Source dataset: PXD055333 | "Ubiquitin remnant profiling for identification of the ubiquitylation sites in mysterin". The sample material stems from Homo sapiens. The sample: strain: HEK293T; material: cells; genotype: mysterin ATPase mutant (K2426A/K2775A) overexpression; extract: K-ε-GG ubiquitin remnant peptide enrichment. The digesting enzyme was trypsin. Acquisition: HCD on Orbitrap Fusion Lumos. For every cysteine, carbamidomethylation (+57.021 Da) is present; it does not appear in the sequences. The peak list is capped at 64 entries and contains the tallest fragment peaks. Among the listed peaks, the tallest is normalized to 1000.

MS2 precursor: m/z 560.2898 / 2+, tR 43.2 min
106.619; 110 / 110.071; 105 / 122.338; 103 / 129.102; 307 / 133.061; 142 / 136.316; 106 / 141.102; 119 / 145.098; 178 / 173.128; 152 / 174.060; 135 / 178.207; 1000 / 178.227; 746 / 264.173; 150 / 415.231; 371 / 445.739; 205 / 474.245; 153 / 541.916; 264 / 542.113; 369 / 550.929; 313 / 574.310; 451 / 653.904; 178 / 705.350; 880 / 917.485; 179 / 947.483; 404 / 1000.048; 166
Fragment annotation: 574.310 [y5], 705.350 [y6 +M], 947.483 [y7 +K[+114.0429]], 474.245 [y7²⁺], 415.231 [b3 +TAK[+114.0429]], 145.098 [a2]
Plausible peptides:
1. TAK[+114.0429]MGWGVR (confidence 90%)
PTMs: a diglycine remnant of ubiquitin on K3; Calculated monoisotopic mass: 1118.5655 Da; Precursor mass error: -0.4 ppm; Backbone bonds with an ion: 3 of 8; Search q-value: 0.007; Protein: Histone-lysine N-methyltransferase EHMT2 (EHMT2, Q96KQ7); Position in protein: 1045-1053; Observed mass: 1118.565 Da; Order not shown by the fragments: T1-A2, G5-R9